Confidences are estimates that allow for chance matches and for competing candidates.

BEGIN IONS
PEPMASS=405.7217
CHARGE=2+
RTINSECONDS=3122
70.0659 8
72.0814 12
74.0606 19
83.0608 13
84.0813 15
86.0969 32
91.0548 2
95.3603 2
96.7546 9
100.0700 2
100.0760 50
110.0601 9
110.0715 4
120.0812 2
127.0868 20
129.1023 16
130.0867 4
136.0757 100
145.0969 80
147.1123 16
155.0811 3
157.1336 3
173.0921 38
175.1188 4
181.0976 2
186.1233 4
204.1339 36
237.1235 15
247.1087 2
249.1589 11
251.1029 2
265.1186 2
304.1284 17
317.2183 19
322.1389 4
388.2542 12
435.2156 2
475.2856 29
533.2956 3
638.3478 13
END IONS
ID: ATYSAIGK (prob. 0.99)
Modified residues: none
Precursor error: +0.7 ppm
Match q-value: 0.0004
Source protein: Small ribosomal subunit protein uS5 (TRIADDRAFT_37229, B3RPU7)
Residues: 228-235
Observed mass: 809.429 Da
Interpreted peaks:
mz,ion
74.0606,T immonium
84.0813,K-NH3 immonium
86.0969,L/I immonium
129.1023,y1-H2O
130.0867,y1-NH3
136.0757,Y immonium
145.0969,a2
147.1123,y1
155.0811,b2-H2O
173.0921,b2
186.1233,y2-H2O
204.1339,y2
237.1235,int TY-CO
247.1087,int TY-H2O
251.1029,int YS
265.1186,int TY
304.1284,int YSA-H2O
317.2183,y3
322.1389,int YSA
388.2542,y4
475.2856,y5
638.3478,y6

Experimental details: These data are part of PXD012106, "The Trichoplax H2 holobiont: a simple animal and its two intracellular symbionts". Taxon: Trichoplax sp. H2. Conditions of this sample: material: whole animals. Digested with trypsin. How were the spectra acquired? On Q Exactive, using HCD.